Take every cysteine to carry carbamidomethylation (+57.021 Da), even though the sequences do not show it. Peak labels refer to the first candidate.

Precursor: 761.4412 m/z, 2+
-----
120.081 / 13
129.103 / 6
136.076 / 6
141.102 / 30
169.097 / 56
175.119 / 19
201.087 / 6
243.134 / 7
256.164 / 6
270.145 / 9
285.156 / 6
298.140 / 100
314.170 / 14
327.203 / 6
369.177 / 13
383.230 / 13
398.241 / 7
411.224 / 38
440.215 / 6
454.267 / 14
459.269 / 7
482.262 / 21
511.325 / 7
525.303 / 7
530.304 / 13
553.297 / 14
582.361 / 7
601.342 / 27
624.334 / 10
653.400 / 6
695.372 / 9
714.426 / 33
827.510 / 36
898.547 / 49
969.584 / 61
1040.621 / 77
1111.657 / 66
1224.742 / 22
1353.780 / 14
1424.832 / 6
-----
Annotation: 141.102 [a2]; 169.097 [b2]; 175.119 [y1]; 201.087 [internal AE]; 243.134 [internal EL]; 256.164 [internal LAA]; 270.145 [a3]; 285.156 [internal AAAA]; 298.140 [b3]; 314.170 [internal AEL]; 327.203 [internal LAAA]; 383.230 [a4]; 411.224 [b4]; 454.267 [a5]; 459.269 [y5]; 482.262 [b5]; 525.303 [a6]; 530.304 [y6]; 553.297 [b6]; 601.342 [y7]; 624.334 [b7]; 695.372 [b8]; 714.426 [y8]; 827.510 [y9]; 898.547 [y10]; 969.584 [y11]; 1040.621 [y12]; 1111.657 [y13]; 1224.742 [y14]; 1353.780 [y15]; 1424.832 [y16]
Possible peptides:
1) PAELAAAALLAAAAAAR (99%)
Chemical formula: C67H116N20O20; Residues the ladder does not order: none

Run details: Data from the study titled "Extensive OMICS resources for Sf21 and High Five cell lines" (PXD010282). Species in the dataset: Spodoptera frugiperda and Trichoplusia ni. Sample details: strain: Sf21; material: cells; extract: tryptic peptides, high pH reversed-phase prefractionated; method: MaxQuant Andromeda peak list, HCD FTMS. Enzyme used for proteolysis: trypsin. Fragment peaks have been charge-reduced to 1+ wherever their charge could be determined.